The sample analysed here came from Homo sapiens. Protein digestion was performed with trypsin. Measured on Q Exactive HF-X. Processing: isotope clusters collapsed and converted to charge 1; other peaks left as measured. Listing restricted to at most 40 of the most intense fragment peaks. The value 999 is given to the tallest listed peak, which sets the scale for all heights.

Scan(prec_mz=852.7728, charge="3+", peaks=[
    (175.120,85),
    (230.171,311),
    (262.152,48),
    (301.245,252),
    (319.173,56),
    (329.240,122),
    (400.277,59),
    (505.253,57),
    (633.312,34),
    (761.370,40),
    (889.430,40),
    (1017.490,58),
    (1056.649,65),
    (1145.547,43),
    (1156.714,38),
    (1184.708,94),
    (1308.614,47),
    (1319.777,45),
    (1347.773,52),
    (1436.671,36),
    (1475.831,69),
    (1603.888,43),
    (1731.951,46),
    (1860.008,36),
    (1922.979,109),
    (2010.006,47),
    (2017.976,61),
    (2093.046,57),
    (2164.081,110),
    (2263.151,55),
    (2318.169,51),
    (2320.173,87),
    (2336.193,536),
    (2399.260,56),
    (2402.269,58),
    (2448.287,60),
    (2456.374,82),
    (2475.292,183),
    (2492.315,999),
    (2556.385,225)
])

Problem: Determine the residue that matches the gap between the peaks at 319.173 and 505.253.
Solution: The step is 186.080; tryptophan (W) has residue mass 186.079 and matches it.

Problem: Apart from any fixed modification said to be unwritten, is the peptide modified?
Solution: Yes, report a TMT 6/10/11-plex tag on the N-terminus, oxidation on M3 and a TMT 6/10/11-plex tag on K5.

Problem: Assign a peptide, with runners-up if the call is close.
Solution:
1) [TMT6plex]-VAM[Oxidation]SK[TMT6plex]EQYQQQQQWGSR 0.99

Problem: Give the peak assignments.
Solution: 175.120 is y1; 230.171 is intact tag; 262.152 is y2; 301.245 is a1; 319.173 is y3; 329.240 is b1; 400.277 is b2; 505.253 is y4; 633.312 is y5; 761.370 is y6; 889.430 is y7; 1017.490 is y8; 1056.649 is b6-64; 1145.547 is y9; 1184.708 is b7-64; 1308.614 is y10; 1347.773 is b8-64; 1436.671 is y11; 1475.831 is b9-64; 1603.888 is b10-64; 1731.951 is b11-64; 1860.008 is b12-64; 1922.979 is y13; 2010.006 is y14; 2093.046 is y15-64; 2164.081 is y16-64

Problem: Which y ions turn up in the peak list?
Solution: y1, y2, y3, y4, y5, y6, y7, y8, y9, y10, y11, y13 and y14.

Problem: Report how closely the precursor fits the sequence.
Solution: Theory gives m/z 852.7725; the error is then +0.4 ppm.

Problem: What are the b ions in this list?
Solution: b1 and b2.

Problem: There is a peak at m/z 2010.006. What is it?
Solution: You are looking at y14 at m/z 2010.006, which corresponds to the last 14 residues (SKEQYQQQQQWGSR), charge 1+.